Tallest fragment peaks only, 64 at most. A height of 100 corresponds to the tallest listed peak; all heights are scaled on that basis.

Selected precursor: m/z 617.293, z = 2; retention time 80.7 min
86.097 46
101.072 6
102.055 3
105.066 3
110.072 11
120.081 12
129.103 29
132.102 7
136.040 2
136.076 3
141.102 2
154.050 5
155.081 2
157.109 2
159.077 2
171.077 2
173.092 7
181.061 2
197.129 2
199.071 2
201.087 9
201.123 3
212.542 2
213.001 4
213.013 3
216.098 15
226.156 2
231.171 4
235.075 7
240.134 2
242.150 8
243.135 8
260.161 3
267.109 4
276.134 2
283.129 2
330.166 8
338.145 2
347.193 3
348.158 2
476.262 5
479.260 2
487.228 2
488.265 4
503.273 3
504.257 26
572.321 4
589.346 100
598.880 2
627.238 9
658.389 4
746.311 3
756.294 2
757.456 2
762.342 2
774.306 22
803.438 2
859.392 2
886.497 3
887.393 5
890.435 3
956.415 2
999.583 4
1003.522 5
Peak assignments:
- Imm-L/I, 86.097
- b7, 774.306
- Imm-F, 120.081
- Imm-H, 110.072
- b6, 627.238
- y2-NH3, 243.135
- y2-H2O, 242.150
- y3-NH3, 330.166
- y1, 132.102
- Imm-Q, 101.072
- b8, 887.393
- b2, 267.109
- a7, 746.311
- y2, 260.161
- Imm-E, 102.055
- y3, 347.193
- a8, 859.392
- b9-H2O, 956.415
- b7-H2O, 756.294
- b3, 338.145
Ranked matches:
  HEASSDFISQL: 99%
Modified residues: none; Elemental formula: C53H80N14O20; Calculated monoisotopic mass: 1232.5673 Da; Explained intensity: 36%; Bond coverage: 7 of 10; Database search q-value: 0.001; Taxon: Homo sapiens; Measured neutral mass: 1232.571 Da; Order taken from the database: H1-E2, S4-D6

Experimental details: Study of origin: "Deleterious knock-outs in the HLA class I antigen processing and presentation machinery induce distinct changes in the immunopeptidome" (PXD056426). This sample is of Homo sapiens origin. Conditions of this sample: strain: HAP1; material: cultured cells; extract: HLA class I immunopeptides (W6/32 immunoprecipitation). No enzymatic digestion preceded the measurement of these peptides. Fragmentation by HCD; spectra measured on Q Exactive HF.